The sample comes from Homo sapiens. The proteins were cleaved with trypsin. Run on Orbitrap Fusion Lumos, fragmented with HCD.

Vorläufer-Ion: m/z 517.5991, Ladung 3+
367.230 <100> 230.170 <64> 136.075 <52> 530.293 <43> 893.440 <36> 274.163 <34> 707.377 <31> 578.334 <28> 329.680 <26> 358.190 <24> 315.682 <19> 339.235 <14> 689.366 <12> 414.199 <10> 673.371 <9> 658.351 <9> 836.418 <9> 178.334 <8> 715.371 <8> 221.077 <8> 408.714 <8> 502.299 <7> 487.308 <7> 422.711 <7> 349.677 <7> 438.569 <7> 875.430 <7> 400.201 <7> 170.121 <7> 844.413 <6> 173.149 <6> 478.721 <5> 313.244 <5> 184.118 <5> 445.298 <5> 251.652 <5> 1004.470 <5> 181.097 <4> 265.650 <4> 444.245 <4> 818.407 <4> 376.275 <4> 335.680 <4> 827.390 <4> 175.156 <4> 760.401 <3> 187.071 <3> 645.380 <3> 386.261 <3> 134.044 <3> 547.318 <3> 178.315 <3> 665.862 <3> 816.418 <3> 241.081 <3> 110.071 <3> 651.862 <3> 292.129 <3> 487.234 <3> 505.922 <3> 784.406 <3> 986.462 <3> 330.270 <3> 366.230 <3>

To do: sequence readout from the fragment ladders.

For precursor m/z 517.5991 and charge 3+: neutral mass 1549.775 Da.

The y series goes from the C-terminus, and its starting value is water plus a proton (19.018):
y1 134.044: +115.026 = D
y2 221.077: +87.033 = S
y3 578.334: +357.257 = K(+229.16)
y4 707.377: +129.043 = E
y5 836.418: +129.041 = E
y6 893.440: +57.022 = G
What remains between the final y ion and the whole peptide (MH+)? 657.34 = a gap (residues unknown)

Series: b; read from: N-terminus; start: a proton (1.007):
b1 367.230: +366.223 = H with the terminal +229.16
b2 530.293: +163.063 = Y
b3 658.351: +128.058 = Q
b4 715.371: +57.020 = G
b5 844.413: +129.042 = E

Spectrum assigned to (tmt)-HYQGEEK(tmt)SD (calc. 1549.778 Da).

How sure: 99%
What each peak is: 110.071 (imm(H)); 134.044 (y1); 136.075 (imm(Y)); 184.118 (b1^2); 187.071 (internal-GE); 221.077 (y2); 230.170 (intact tag); 265.650 (b2^2); 292.129 (internal-YQ); 329.680 (b3^2); 339.235 (a1); 349.677 (b4-17^2); 358.190 (b4^2); 367.230 (b1); 414.199 (b5-17^2); 422.711 (b5^2); 445.298 (internal-K(tmt)S); 478.721 (b6-17^2); 487.234 (b6^2); 487.308 (internal-EK(tmt)); 502.299 (a2); 530.293 (b2); 578.334 (y3); 658.351 (b3); 665.862 (b7^2); 673.371 (internal-GEEK(tmt)); 689.366 (y4-18); 707.377 (y4); 715.371 (b4); 816.418 (a5); 818.407 (y5-18); 827.390 (b5-17); 836.418 (y5); 844.413 (b5); 875.430 (y6-18); 893.440 (y6); 1004.470 (y7-17)